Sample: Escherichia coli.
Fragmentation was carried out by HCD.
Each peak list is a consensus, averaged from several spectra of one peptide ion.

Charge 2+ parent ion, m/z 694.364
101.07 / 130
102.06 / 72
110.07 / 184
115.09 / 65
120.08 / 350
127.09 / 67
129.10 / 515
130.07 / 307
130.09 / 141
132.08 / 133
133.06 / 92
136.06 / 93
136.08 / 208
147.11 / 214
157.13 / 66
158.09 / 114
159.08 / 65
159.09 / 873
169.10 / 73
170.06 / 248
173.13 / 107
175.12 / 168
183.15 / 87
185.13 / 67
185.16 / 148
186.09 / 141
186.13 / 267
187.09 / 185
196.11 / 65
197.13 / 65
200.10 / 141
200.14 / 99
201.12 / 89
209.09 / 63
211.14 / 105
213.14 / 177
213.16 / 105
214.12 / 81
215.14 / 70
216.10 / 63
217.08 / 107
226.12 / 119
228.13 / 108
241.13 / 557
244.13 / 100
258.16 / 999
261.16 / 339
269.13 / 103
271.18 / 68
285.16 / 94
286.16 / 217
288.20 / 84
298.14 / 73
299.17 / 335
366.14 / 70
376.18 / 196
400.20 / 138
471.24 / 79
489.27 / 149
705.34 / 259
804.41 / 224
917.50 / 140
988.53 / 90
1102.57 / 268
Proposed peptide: WVNALVSELN(+0.98)NK, 0.60; WVNALVSELNDK, 0.35
Matched peaks for the first candidate:
258.16  a_2
159.09  Imm-W
129.10  y_1-H2O
261.16  y_2
299.17  internal-NAL
1102.57  y_10
705.34  y_6
804.41  y_7
286.16  b_2
147.11  y_1
376.18  y_3
489.27  y_4
130.09  y_1-NH3
917.50  y_8
400.20  b_3
244.13  y_2-NH3
285.16  internal-VNA
988.53  y_9
471.24  b_4
102.06  Imm-E